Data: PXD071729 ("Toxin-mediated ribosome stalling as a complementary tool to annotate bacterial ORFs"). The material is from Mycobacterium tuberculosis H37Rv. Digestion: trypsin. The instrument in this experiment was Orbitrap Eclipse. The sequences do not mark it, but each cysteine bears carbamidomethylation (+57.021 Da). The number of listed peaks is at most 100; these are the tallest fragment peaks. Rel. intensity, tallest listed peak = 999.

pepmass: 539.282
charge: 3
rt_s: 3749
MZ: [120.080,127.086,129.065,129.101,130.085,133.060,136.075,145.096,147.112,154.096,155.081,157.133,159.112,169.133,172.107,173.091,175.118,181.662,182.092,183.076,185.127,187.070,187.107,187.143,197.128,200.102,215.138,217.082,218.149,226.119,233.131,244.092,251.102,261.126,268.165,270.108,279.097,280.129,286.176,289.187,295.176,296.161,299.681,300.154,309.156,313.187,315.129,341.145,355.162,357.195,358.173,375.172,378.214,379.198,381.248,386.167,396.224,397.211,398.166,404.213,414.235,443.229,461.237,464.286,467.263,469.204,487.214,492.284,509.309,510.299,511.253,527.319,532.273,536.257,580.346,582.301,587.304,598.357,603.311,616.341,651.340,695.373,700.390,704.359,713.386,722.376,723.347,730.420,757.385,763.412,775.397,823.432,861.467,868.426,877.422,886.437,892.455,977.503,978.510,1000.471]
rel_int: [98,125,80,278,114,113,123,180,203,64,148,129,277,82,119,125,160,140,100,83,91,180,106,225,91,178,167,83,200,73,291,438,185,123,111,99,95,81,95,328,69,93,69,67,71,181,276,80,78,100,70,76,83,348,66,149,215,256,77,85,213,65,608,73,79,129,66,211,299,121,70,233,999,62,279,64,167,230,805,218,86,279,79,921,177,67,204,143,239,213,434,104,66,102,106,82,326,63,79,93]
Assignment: QALTLADQATAAGDAAK 99%
PTMs: none | Chemical formula: C67H114N20O26 | Calculated mass: 1614.8213 Da | Bonds covered: 15 of 16 | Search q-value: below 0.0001 | Source protein: PspA protein (pspA, P9WHP5) | Residues: 78-94 | Organism: Mycobacterium tuberculosis | Observed mass: 1614.824 Da
Matched peaks: 532.273 (y6), 704.359 (y8), 603.311 (y7), 461.237 (y5), 244.092 (internal-DQ), 775.397 (y9), 379.198 (y9-H2O²⁺), 289.187 (y3), 509.309 (b5-H2O), 695.373 (b7-H2O), 580.346 (b6-H2O), 129.101 (y1-H2O), 315.129 (internal-ADQ), 397.211 (b4-NH3), 757.385 (y9-H2O), 527.319 (b5), 598.357 (b6), 187.143 (internal-LT-CO), 396.224 (b4-H2O), 414.235 (b4), 147.112 (y1), 218.149 (y2), 313.187 (b3), 187.070 (internal-AD), 145.096 (y3²⁺), 200.102 (b2), 713.386 (b7), 215.138 (internal-LT), 386.167 (internal-ADQA), 155.081 (internal-AT-H2O), 157.133 (internal-AL-CO), 173.091 (internal-AT), 510.299 (b5-NH3), 172.107 (a2), 130.085 (y1-NH3), 268.165 (internal-ALT-H2O), 823.432 (b8-H2O), 182.092 (b2-H2O), 286.176 (internal-ALT), 296.161 (b3-NH3), 1000.471 (y11-H2O), 185.127 (internal-AL), 197.128 (internal-LT-H2O), 404.213 (y4), 183.076 (b2-NH3), 886.437 (y10-NH3), 129.065 (internal-AG), 295.176 (b3-H2O), 300.154 (internal-LAD), 443.229 (y5-H2O), 536.257 (y12-H2O²⁺)